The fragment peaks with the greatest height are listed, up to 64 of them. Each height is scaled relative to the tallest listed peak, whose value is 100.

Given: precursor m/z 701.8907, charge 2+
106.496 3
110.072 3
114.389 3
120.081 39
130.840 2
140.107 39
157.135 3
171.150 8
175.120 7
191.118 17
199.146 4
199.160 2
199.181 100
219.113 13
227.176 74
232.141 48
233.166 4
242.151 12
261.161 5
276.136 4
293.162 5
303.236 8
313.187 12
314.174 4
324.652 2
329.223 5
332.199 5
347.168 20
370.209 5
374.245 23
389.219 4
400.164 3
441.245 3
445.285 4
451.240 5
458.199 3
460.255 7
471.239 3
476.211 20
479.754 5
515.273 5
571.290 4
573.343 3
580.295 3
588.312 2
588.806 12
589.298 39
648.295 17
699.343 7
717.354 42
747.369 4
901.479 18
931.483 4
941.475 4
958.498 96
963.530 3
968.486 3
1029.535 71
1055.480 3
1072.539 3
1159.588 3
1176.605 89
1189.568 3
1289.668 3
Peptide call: LIFAGK[+56.0262]QLEDGR - 0.90
Formula: C63H103N17O19; Theoretical neutral mass: 1401.7616 Da; Mass error: +3.7 ppm; Matched intensity: 86%; Precursor neutral mass: 1401.767 Da
Fragment matches: 199.181 (a2), 958.498 (y8), 1176.605 (y10), 227.176 (b2), 1029.535 (y9), 232.141 (y2), 717.354 (y6), 120.081 (immonium F), 589.298 (y5), 374.245 (b3), 476.211 (y4), 347.168 (y3), 901.479 (y7), 191.118 (FA-CO internal), 219.113 (FA internal), 242.151 (GK[+56.0262] internal), 313.187 (K[+56.0262]Q internal), 588.806 (y10^2), 699.343 (y6-H2O), 460.255 (FAGK[+56.0262] internal), 175.120 (y1), 370.209 (GK[+56.0262]Q internal), 332.199 (IFA internal), 451.240 (y7^2), 515.273 (y9^2), 479.754 (y8^2), 261.161 (IF internal), 571.290 (y5-H2O), 276.136 (FAG internal), 941.475 (y8-NH3), 233.166 (IF-CO internal), 445.285 (b4), 389.219 (IFAG internal), 471.239 (y8-NH3^2), 580.295 (y10-NH3^2), 1159.588 (y10-NH3), 458.199 (y4-H2O), 441.245 (AGK[+56.0262]Q internal)

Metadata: Taxonomy: Homo sapiens. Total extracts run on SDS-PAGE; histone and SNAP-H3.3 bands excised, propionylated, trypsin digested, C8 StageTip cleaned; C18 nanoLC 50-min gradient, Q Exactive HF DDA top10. Recorded for this sample: strain: U2OS; material: cells (histone gel bands from total extract). Digestion enzyme: trypsin. The spectra come from Q Exactive HF, and fragmentation was by HCD.